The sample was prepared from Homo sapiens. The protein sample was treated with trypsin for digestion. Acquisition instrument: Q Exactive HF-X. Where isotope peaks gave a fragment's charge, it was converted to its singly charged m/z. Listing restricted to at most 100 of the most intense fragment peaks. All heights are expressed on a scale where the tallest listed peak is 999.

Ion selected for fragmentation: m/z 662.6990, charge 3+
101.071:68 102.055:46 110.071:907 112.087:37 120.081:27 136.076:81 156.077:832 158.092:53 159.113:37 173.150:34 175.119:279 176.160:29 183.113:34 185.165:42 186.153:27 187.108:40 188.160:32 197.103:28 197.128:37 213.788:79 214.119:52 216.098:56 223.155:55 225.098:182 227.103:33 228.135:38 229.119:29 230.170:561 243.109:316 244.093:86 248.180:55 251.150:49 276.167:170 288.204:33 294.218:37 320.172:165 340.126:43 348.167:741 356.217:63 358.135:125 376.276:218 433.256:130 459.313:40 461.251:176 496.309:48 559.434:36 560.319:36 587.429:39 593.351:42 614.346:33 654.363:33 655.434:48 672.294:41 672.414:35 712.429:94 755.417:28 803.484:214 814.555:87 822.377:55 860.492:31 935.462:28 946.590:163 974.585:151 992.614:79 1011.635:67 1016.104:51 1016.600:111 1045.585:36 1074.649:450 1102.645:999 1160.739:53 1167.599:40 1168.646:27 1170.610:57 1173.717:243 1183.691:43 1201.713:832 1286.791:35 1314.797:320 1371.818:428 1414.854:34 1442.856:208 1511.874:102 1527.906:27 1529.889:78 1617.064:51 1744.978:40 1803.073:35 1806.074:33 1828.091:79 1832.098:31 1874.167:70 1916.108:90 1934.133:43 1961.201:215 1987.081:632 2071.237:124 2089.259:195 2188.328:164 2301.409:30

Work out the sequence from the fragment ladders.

Precursor record: m/z 662.6990 | charge 3+ | neutral mass 1985.075 Da.

Take water plus a proton (19.018) as the start and read the y series from the C-terminus:
y1 156.077: +137.059 = H
y2 243.109: +87.032 = S
y3 358.135: +115.026 = D
y? 672.294: +314.159 = a gap (residues unknown)
Delta (MH+ - last y): 1313.79 = a gap (residues unknown)

Reading the b ions from the N-terminus, with a proton (1.007) as the start:
b1 587.429: +586.422 = K(+229.16) with the terminal +229.16
b3 814.555: +227.126 = maybe A + R, or L/I + N, or Q + V; order not shown
b4 974.585: +160.030 = C(+57.02)
b5 1102.645: +128.060 = Q
b6 1201.713: +99.068 = V
b7 1314.797: +113.084 = L/I
b8 1371.818: +57.021 = G
b9 1442.856: +71.038 = A
b10 1529.889: +87.033 = S

b 1529.889 plus y 358.135 differs from the neutral mass plus two protons by 99.07 = V

The steps fix (+229.16)-K(+229.16)[gap 227.126]C(+57.02)QVLGASVDSH, where a mass stands for residues that they leave open. L stands for leucine or isoleucine, which have the same mass.

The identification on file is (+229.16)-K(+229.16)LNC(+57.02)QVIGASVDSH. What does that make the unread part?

- LN: calculated 227.127, observed 227.126
Whole peptide: calculated 1985.077 Da, measured 1985.075.

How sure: confident, 99%
Interpreted peaks: b5 (1102.645), immonium H (110.071), y1 (156.077), b6 (1201.713), cleaved tag (230.170), a5 (1074.649), b8 (1371.818), b7 (1314.797), y2 (243.109), a6 (1173.717), b9 (1442.856), y2-H2O (225.098), a4 (946.590), b4 (974.585), y3 (358.135), b10-H2O (1511.874), b3 (814.555), b10 (1529.889), immonium Q (101.071), internal GAS (216.098), b6-H2O (1183.691), y3-H2O (340.126), y7 (672.294), internal SV (187.108), b1 (587.429), internal LN (228.135), b1(2+) (294.218), internal SV-CO (159.113), a1 (559.434), a9 (1414.854)